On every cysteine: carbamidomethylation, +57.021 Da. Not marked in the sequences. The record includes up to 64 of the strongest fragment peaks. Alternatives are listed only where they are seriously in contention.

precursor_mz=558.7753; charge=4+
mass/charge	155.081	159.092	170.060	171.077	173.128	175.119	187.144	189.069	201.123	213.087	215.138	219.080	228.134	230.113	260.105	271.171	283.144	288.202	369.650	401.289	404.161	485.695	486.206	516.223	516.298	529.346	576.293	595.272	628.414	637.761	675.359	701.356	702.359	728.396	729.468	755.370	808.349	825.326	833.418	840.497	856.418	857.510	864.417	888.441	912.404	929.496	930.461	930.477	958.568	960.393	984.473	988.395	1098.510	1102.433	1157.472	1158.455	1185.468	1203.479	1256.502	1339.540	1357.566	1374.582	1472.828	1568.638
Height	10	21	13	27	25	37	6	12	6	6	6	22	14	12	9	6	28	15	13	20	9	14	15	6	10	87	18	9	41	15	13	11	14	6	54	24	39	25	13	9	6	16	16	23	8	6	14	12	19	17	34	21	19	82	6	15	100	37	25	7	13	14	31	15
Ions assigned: {"internal TV-CO": 173.128, "y1": 175.119, "internal TV": 201.123, "internal VQ": 228.134, "internal TQ": 230.113, "y2": 288.202, "b6²⁺": 369.650, "y3": 401.289, "b7-H2O²⁺": 404.161, "b8-H2O²⁺": 485.695, "b4": 486.206, "y4": 529.346, "y5": 628.414, "b11²⁺": 637.761, "y6": 729.468, "b7": 825.326, "y7-NH3": 840.497, "y7": 857.510, "y8": 958.568, "a8": 960.393, "b8": 988.395, "b9": 1102.433, "b10-H2O": 1185.468, "b10": 1203.479, "b11-H2O": 1256.502, "b12-H2O": 1357.566}
Suggested sequence: HGQYHDSYNTATQTVQLLR
Conf.: 0.99
Other possibilities: -
Modifications: none | Molecular formula: C96H146N30O32 | Theoretical neutral mass: 2231.0719 Da | Precursor error: +0.1 ppm | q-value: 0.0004 | Source protein: Translation initiation factor eIF2B subunit beta (NEMVEDRAFT_v1g240614, A7RTR4) | Residues: 24-42 | Precursor neutral mass: 2231.072 Da | Order not fixed by the main ion series: H1-Y4, H5-D6

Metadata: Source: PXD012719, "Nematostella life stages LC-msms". Sample origin: Nematostella vectensis. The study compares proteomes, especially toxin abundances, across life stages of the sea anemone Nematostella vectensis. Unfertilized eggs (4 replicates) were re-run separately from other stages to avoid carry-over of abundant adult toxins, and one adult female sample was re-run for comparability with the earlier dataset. Cleavage enzyme: trypsin. The experiment used Q Exactive as its mass spectrometer. Processing: isotope clusters collapsed and converted to charge 1; other peaks left as measured.